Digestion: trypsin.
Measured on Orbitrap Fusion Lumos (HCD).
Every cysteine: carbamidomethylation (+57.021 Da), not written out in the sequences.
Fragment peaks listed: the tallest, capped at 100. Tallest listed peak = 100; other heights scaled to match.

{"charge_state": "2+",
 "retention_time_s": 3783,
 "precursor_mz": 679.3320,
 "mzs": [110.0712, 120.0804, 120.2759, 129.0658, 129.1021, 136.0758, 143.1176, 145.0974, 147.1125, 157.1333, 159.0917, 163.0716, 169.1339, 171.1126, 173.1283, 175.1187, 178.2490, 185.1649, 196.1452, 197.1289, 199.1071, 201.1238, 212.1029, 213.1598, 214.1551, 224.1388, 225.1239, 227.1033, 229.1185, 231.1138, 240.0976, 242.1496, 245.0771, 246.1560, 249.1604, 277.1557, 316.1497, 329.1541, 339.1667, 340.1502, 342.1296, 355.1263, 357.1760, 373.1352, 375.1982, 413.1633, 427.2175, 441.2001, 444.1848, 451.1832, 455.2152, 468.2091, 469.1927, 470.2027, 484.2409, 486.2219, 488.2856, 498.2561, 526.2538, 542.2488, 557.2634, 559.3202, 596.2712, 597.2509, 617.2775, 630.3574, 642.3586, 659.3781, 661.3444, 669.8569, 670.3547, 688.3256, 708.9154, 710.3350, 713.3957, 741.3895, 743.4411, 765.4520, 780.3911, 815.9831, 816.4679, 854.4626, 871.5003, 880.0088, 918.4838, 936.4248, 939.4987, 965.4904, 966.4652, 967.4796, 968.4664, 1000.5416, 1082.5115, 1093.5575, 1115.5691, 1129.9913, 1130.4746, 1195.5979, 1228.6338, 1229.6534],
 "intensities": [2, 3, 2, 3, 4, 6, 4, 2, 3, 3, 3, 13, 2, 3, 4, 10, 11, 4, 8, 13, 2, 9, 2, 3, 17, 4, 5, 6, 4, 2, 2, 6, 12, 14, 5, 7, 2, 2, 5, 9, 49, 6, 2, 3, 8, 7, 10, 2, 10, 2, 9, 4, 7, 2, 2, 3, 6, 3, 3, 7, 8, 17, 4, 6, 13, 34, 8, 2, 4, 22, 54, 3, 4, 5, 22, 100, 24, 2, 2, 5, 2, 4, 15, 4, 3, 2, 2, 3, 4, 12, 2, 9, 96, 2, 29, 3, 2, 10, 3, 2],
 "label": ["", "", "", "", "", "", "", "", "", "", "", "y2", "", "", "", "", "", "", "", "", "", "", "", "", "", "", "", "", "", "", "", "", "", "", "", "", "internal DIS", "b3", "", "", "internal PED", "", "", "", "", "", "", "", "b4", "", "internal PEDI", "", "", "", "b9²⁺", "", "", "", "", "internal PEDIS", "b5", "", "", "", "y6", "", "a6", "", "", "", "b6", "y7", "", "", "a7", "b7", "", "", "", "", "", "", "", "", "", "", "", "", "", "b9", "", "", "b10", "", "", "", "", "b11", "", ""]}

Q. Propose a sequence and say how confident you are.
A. RGDDLLAPEDISG - 99%
Likely interfering peptide: QLDEQLAAIEAR (2+, m/z 678.86): y1 = 175.1187; b2 = 242.1496; y2 = 246.1560; b3 = 357.1760; y3 = 375.1982; b4 = 486.2219; y4 = 488.2856; y5 = 559.3202; y6 = 630.3574; y7 = 743.4411; y8 = 871.5003; y9 = 1000.5416; y10 = 1115.5691